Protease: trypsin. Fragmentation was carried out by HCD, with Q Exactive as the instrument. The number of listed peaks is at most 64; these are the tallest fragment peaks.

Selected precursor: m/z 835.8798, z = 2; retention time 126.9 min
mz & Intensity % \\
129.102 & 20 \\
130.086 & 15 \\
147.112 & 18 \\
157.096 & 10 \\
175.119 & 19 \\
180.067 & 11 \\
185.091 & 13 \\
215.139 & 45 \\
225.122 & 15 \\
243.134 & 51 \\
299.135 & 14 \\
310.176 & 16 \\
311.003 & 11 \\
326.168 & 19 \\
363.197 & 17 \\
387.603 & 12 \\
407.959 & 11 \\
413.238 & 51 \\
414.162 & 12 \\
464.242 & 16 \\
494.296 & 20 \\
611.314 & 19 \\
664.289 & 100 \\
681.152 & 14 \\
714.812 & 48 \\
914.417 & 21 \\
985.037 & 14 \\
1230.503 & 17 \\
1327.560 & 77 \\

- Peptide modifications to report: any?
  No, there is none to report.

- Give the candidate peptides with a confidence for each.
  ELTPSNDTSDFTSTR [confident]

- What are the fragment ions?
  * 157.096 = int. PS-CO
* 175.119 = y1
* 185.091 = int. PS
* 215.139 = a2
* 225.122 = b2-H2O
* 243.134 = b2
* 299.135 = int. PSN
* 326.168 = b3-H2O
* 363.197 = y3
* 414.162 = int. PSND
* 464.242 = y4
* 611.314 = y5
* 664.289 = y12^2+
* 714.812 = y13^2+
* 914.417 = y8
* 1230.503 = y11
* 1327.560 = y12

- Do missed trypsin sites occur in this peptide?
  There are none.

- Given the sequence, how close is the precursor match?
  The mass error is +1.2 ppm, as the calculated m/z is 835.8788.

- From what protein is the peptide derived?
  Uncharacterized protein (TRIADDRAFT_28161, B3S350, Trichoplax adhaerens), residues 664 to 678.